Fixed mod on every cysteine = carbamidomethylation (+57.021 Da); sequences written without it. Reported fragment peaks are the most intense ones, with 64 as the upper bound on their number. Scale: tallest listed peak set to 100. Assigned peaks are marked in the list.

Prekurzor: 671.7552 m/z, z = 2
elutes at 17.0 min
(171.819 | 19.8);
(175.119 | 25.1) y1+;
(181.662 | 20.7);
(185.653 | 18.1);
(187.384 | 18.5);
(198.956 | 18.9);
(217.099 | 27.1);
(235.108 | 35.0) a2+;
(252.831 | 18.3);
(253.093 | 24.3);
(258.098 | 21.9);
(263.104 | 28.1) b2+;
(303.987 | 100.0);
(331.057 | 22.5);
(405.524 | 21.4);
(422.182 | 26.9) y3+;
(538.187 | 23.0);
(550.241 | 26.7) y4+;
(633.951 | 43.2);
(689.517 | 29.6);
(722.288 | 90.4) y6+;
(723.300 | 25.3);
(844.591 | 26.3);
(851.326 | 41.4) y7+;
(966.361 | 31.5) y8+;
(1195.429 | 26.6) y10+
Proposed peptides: {"FDNDEGDQCSR": "secure"}
Chemical formula: C51H75N17O24S
Monoisotopic mass: 1341.4892 Da
Error: +5.0 ppm
Explained intensity: 41%
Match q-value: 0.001
Protein: cGMP-specific 3',5'-cyclic phosphodiesterase (PDE5A, Q28156)
Taxon: Bos taurus
Precursor neutral mass: 1341.496 Da
Residues the ladder does not order: G6-D7, C9-S10

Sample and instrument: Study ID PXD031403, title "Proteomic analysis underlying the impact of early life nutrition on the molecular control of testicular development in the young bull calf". Species of origin: Bos taurus. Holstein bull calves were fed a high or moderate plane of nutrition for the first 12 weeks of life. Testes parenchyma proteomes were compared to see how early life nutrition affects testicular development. The sample: material: testes parenchyma. Proteolysis: trypsin. Peptides were fragmented with HCD and the spectra were recorded on Q Exactive.